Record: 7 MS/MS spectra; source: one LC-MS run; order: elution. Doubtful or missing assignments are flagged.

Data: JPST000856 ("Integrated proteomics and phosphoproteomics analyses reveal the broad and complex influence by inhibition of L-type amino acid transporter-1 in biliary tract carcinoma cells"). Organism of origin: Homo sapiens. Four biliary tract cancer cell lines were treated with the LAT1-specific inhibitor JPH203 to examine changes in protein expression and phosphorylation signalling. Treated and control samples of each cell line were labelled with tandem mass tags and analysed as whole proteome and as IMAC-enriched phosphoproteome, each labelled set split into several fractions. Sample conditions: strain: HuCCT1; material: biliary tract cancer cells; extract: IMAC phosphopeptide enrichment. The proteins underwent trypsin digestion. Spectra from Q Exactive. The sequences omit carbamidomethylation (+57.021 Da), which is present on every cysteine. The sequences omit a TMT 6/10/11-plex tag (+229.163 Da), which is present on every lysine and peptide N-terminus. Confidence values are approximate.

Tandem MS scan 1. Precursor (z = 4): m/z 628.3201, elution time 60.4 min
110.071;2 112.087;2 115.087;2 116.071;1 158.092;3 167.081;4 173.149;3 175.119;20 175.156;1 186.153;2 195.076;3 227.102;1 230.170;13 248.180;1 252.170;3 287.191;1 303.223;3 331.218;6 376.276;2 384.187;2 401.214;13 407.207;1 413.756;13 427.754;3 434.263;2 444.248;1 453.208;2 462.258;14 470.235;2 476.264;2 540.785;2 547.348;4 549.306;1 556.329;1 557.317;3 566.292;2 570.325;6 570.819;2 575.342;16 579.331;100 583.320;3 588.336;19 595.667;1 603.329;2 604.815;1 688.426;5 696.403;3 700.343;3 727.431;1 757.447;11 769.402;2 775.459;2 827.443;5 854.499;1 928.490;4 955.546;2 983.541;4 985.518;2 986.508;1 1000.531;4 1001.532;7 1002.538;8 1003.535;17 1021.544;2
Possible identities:
#1 LQQQHSEQPPLQPS[Phospho]PVMTR: 90%
Fragment assignments: 175.119: y1, 407.207: y3, 603.329: y5, 727.431: b4, 476.264: b6²⁺, 540.785: b7²⁺, 604.815: b8²⁺, 158.092: y1-NH3, 769.402: y7-H3PO4, 1003.535: b16-H3PO4²⁺, 110.071: imm. H, 112.087: imm. R-NH3, 230.170: intact tag

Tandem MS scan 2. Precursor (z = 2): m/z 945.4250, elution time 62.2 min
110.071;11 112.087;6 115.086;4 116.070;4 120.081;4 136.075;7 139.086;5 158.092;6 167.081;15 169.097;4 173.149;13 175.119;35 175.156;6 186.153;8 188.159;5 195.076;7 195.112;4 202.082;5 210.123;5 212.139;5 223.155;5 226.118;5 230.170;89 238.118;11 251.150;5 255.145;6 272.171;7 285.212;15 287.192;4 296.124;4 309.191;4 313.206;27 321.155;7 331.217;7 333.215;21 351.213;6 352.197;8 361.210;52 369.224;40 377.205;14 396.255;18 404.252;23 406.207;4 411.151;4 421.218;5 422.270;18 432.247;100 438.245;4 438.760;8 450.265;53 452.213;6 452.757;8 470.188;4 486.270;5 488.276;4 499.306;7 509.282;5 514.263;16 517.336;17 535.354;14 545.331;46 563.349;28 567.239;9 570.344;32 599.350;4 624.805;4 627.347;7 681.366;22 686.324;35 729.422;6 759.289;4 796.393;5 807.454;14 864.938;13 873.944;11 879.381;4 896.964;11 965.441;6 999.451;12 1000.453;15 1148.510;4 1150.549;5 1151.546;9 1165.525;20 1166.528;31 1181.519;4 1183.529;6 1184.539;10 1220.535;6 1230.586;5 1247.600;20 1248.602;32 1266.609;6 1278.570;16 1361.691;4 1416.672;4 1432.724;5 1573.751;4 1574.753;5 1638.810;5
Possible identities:
#1 M[Oxidation]HLPS[Phospho]PTDSNFYR: 90%
Fragment assignments: 175.119: y1, 686.324: y5, 999.451: y8, 377.205: b1, 514.263: b2, 627.347: b3, 158.092: y1-NH3, 321.155: y2-NH3, 1165.525: y10-H3PO4, 450.265: b2-CH4SO, 563.349: b3-CH4SO, 486.270: a2, 599.350: a3, 110.071: imm. H, 112.087: imm. R-NH3, 120.081: imm. F, 136.075: imm. Y, 230.170: intact tag, 1000.453: y8 M+1

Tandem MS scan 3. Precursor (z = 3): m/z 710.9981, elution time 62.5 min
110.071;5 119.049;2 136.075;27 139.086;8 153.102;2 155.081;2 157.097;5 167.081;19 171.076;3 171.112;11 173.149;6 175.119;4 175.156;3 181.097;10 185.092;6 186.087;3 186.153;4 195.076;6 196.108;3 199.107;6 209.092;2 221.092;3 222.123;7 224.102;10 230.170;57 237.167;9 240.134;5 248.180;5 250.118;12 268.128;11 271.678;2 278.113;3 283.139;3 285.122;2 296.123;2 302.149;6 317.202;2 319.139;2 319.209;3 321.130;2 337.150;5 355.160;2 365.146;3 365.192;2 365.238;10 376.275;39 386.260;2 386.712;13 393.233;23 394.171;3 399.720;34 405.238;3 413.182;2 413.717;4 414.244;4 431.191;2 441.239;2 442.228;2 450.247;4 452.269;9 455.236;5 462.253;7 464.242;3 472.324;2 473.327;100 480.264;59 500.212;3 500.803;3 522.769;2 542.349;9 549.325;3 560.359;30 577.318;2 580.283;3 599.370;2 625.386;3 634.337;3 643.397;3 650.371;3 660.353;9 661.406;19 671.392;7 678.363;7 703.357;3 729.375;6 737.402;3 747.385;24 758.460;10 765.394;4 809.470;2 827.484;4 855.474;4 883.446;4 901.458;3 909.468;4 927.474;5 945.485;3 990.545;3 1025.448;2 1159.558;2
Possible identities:
#1 YSPTS[Phospho]PTYS[Phospho]PTSPK: 60%
#2 YSPTSPT[Phospho]YS[Phospho]PTSPK: 40%
Fragment assignments (first sequence): 376.275: y1, 473.327: y2, 237.167: y2²⁺, 560.359: y3, 661.406: y4, 758.460: y5, 393.233: b1, 480.264: b2, 577.318: b3, 678.363: b4, 542.349: y3-H2O, 271.678: y3-H2O²⁺, 643.397: y4-H2O, 827.484: y6-H3PO4, 414.244: y6-H3PO4²⁺, 990.545: y7-H3PO4, 462.253: b2-H2O, 660.353: b4-H2O, 747.385: b5-H3PO4, 945.485: b7-H3PO4, 1025.448: b7-H2O, 365.238: a1, 452.269: a2, 549.325: a3, 650.371: a4, 157.097: internal-SP-CO, 167.081: internal-SP-H2O, 171.112: internal-PT-CO, 181.097: internal-PT-H2O, 185.092: internal-SP, 199.107: internal-PT, 136.075: imm. Y, 230.170: intact tag

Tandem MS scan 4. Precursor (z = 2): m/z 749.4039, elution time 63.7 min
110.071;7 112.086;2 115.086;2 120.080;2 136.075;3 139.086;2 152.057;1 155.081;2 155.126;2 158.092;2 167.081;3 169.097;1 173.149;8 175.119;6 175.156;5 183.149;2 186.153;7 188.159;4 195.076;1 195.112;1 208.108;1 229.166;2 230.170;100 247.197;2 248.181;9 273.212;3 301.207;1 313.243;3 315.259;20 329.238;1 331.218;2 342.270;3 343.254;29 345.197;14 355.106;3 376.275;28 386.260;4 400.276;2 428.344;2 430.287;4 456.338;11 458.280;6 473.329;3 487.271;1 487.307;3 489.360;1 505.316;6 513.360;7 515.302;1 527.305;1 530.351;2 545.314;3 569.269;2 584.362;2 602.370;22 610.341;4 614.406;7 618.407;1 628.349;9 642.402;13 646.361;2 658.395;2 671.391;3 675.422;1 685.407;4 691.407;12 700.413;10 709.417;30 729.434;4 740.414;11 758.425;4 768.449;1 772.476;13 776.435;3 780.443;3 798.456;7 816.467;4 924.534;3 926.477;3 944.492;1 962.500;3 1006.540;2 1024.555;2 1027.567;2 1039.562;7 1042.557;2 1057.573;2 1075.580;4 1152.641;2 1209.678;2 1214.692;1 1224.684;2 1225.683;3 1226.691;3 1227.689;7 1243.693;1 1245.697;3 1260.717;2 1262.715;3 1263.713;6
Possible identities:
#1 DLST[Phospho]PGLEK: 95%
Fragment assignments: 376.275: y1, 505.316: y2, 618.407: y3, 675.422: y4, 772.476: y5, 345.197: b1, 458.280: b2, 545.314: b3, 487.307: y2-H2O, 658.395: y4-NH3, 527.305: b3-H2O, 628.349: b4-H3PO4, 1024.555: b8-H3PO4, 430.287: a2, 700.413: parent-H3PO4²⁺, 230.170: intact tag

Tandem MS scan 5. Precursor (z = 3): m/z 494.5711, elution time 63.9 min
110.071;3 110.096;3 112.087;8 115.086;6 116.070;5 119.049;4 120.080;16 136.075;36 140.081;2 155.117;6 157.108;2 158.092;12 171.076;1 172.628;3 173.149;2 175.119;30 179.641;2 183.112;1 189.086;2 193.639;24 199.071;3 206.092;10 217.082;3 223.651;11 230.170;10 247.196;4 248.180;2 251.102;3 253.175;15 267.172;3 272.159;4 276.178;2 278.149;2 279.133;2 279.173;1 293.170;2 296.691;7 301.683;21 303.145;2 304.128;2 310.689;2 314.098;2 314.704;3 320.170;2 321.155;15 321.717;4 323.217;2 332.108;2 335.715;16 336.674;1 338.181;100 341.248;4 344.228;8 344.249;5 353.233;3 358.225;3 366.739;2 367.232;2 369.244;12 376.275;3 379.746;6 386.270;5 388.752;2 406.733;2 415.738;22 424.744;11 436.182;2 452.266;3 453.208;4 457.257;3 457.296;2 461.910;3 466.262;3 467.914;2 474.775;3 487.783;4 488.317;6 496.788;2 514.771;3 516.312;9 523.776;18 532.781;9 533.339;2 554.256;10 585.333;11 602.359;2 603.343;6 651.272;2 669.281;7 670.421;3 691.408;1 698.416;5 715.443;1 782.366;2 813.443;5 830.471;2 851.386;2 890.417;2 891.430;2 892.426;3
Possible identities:
#1 RFS[Phospho]LDTDYR: 99%
Fragment assignments: 175.119: y1, 338.181: y2, 453.208: y3, 554.256: y4, 669.281: y5, 782.366: y6, 386.270: b1, 193.639: b1²⁺, 533.339: b2, 267.172: b2²⁺, 157.108: y1-H2O, 158.092: y1-NH3, 320.170: y2-H2O, 321.155: y2-NH3, 436.182: y3-NH3, 651.272: y5-H2O, 851.386: y7-H3PO4, 516.312: b2-NH3, 602.359: b3-H3PO4, 301.683: b3-H3PO4²⁺, 715.443: b4-H3PO4, 358.225: b4-H3PO4²⁺, 830.471: b5-H3PO4, 415.738: b5-H3PO4²⁺, 466.262: b6-H3PO4²⁺, 523.776: b7-H3PO4²⁺, 461.910: parent-H3PO4³⁺, 189.086: internal-DT-CO, 199.071: internal-DT-H2O, 217.082: internal-DT, 314.098: internal-DTD-H2O, 332.108: internal-DTD, 112.087: imm. R-NH3, 120.080: imm. F, 136.075: imm. Y, 230.170: intact tag

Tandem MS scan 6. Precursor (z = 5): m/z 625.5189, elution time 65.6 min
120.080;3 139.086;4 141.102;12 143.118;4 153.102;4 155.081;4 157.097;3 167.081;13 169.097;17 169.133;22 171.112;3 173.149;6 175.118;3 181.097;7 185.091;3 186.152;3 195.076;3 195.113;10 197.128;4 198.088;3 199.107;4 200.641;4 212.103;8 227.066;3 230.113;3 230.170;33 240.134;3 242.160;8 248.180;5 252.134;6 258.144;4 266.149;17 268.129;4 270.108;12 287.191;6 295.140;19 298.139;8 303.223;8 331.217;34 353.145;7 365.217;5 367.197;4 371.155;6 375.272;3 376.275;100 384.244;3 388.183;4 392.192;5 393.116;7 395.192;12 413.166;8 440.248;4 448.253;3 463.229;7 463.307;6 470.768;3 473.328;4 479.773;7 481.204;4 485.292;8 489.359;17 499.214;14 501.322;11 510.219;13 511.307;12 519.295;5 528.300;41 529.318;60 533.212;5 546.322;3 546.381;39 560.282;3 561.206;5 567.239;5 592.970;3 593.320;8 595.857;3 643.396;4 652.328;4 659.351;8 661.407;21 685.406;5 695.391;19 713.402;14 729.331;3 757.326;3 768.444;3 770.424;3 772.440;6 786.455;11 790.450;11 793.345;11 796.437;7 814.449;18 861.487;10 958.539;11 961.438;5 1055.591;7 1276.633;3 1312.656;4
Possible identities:
#1 TPTPSTPGDTQPNT[Phospho]PAPVPPAEDGIK: 90%
#2 TPTPSTPGDT[Phospho]QPNTPAPVPPAEDGIK: 5%
Fragment assignments (first sequence): 376.275: y1, 489.359: y2, 546.381: y3, 661.407: y4, 790.450: y5, 861.487: y6, 958.539: y7, 479.773: y7²⁺, 1055.591: y8, 528.300: y8²⁺, 331.217: b1, 529.318: b3, 713.402: b5, 814.449: b6, 1312.656: b11, 643.396: y4-H2O, 772.440: y5-H2O, 470.768: y7-H2O²⁺, 519.295: y8-H2O²⁺, 511.307: b3-H2O, 695.391: b5-H2O, 796.437: b6-H2O, 303.223: a1, 501.322: a3, 685.406: a5, 786.455: a6, 141.102: internal-PA-CO, 143.118: internal-GI-CO, 155.081: internal-PG, 157.097: internal-PS-CO, 167.081: internal-PS-H2O, 169.097: internal-PA, 169.133: internal-PV-CO, 171.112: internal-GI, 181.097: internal-PT-H2O, 185.091: internal-PS, 195.113: internal-PP, 197.128: internal-PV, 199.107: internal-PT, 212.103: internal-PN, 230.113: internal-TQ, 266.149: internal-PAP, 270.108: internal-PGD, 298.139: internal-PAE, 365.217: internal-PAPV, 371.155: internal-TPGD, 393.116: internal-PNT[Phospho], 395.192: internal-PPAE, 413.166: internal-PAED, 499.214: internal-PGDTQ, 510.219: internal-PPAED, 561.206: internal-PNT[Phospho]PA, 567.239: internal-PPAEDG, 230.170: intact tag

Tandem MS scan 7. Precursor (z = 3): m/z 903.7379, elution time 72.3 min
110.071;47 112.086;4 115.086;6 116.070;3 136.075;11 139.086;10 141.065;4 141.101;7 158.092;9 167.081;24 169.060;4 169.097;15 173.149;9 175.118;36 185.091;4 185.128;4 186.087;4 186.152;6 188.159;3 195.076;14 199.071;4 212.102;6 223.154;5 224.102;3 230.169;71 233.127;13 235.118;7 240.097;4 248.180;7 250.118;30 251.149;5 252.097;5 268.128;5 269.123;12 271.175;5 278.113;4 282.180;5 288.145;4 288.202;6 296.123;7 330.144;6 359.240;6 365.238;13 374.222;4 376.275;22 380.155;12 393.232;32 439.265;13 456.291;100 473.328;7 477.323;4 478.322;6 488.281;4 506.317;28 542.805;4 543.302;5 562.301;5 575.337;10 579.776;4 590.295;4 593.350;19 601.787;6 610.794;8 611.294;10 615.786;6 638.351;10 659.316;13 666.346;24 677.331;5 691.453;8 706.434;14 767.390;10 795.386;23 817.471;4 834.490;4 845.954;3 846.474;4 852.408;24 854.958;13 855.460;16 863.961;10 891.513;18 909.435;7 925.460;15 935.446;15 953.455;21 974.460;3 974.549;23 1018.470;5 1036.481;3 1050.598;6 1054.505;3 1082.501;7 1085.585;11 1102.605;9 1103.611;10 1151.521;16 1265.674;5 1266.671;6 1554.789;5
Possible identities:
#1 YLCEGTES[Phospho]PYQT[Phospho]GQLHPAIR: 95%
Fragment assignments: 175.118: y1, 288.202: y2, 359.240: y3, 456.291: y4, 593.350: y5, 706.434: y6, 834.490: y7, 891.513: y8, 393.232: b1, 506.317: b2, 666.346: b3, 795.386: b4, 852.408: b5, 953.455: b6, 1082.501: b7, 158.092: y1-NH3, 271.175: y2-NH3, 439.265: y4-NH3, 817.471: y7-NH3, 974.549: y9-H3PO4, 1102.605: y10-H3PO4, 1265.674: y11-H3PO4, 935.446: b6-H2O, 1151.521: b8-H3PO4, 365.238: a1, 478.322: a2, 638.351: a3, 767.390: a4, 925.460: a6, 1054.505: a7, 141.101: internal-PA-CO, 169.097: internal-PA, 185.128: internal-AI, 186.087: internal-GQ, 223.154: internal-LH-CO, 235.118: internal-HP, 251.149: internal-LH, 282.180: internal-PAI, 110.071: imm. H, 112.086: imm. R-NH3, 136.075: imm. Y, 230.169: intact tag, 1103.611: y10-H3PO4 M+1, 1266.671: y11-H3PO4 M+1